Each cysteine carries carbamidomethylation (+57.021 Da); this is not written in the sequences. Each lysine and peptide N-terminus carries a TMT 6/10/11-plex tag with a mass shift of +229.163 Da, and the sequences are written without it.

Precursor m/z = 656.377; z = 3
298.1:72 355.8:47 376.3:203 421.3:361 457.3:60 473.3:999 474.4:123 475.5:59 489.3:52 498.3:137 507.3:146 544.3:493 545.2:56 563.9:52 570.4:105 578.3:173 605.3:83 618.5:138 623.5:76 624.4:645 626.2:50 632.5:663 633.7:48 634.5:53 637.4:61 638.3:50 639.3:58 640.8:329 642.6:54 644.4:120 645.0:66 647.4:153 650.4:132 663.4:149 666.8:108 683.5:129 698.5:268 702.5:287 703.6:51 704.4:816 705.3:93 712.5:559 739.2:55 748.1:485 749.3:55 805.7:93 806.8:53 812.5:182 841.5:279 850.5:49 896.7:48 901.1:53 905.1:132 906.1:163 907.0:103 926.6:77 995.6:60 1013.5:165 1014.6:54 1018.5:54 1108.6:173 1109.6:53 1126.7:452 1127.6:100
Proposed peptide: QVLLENSLHCAPK
How sure: near certain
Mods: only the fixed ones
Formula: C81[13C]8H149N21[15N]2O24S
Intensity explained: 66%
Backbone bonds with an ion: 12 of 12
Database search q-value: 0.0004
Protein match: Pleckstrin homology domain-containing family G member 2 (PLEKHG2, Q9H7P9)
Location: 424-436
Observed mass: 1966.109 Da
Residues whose order the peaks leave open: none
Interpreted peaks: y1+ (376.3); y5++ (421.3); b2+ (457.3); y2+ (473.3); y2+ M+1 (474.4); b7-H2O++ or y11-H2O+++ (498.3); b7++ (507.3); y3+ (544.3); y3+ M+1 (545.2); b8++ (563.9); b3+ (570.4); y8++ (578.3); b9++ (632.5); prec-H2O+++ (650.4); b4+ (683.5); y4+ (704.4); y4+ M+1 (705.3); b10++ (712.5); b11++ (748.1); y12++ (805.7); b5+ (812.5); y5+ (841.5); b6+ (926.6); b7-H2O+ (995.6); b7+ (1013.5); b7+ M+1 (1014.6); b8-H2O+ (1108.6); b8+ (1126.7); b8+ M+1 (1127.6)

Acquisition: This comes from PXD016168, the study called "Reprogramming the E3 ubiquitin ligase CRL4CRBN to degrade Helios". Origin (species): Homo sapiens. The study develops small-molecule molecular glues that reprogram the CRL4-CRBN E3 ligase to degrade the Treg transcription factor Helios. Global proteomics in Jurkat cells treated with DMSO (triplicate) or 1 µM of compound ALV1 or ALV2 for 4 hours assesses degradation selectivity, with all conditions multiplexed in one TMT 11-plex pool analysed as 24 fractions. Sample details: run type: fraction series; strain: Jurkat; material: cells; health: T-cell acute lymphoblastic leukemia cell line; time: 4 hours; tmt channels: vehicle (DMSO) x3, ALV1 1 µM, ALV2 1 µM; fraction: 2. The protease used was trypsin. Instrument used: Orbitrap Fusion Lumos. Fragmentation used: CID. Fragments were measured at unit resolution, so match them within 0.5 m/z.